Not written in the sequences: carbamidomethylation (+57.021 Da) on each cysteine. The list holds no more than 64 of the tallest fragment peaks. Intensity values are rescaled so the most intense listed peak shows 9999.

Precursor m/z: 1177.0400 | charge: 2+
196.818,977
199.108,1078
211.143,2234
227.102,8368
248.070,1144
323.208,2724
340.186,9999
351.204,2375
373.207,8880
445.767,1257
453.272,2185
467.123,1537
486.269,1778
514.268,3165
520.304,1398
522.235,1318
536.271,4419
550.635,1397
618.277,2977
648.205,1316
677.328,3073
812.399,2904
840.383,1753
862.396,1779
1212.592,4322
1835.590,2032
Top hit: LPELYDYCSPGPVYYYPEK [high, 90%]
Modified residues: only the fixed ones
Molecular formula: C112H153N21O33S
Error: -0.3 ppm
Measured neutral mass: 2352.065 Da
Residues whose order the peaks leave open: L1-P2, Y5-S9, P10-V13, P17-K19
Fragment ions:
internal PE-28 199.11
b2 211.14
internal PE 227.10
internal CS 248.07
b3 340.19
internal PGPV 351.20
y3 373.21
b4 453.27
internal PGPVY 514.27
y4 536.27
internal PELYD 618.28
internal PGPVYY 677.33
y6 862.40
y10 1212.59

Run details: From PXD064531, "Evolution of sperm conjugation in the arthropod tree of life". The sample: organism: Cuerna striata; material: spermatostyles (pooled from several males); extract: SDS-PAGE gel slice, in-gel tryptic digest; fraction: gel slice 3. Protease for the digest: trypsin. MS/MS acquired on Orbitrap Fusion Lumos.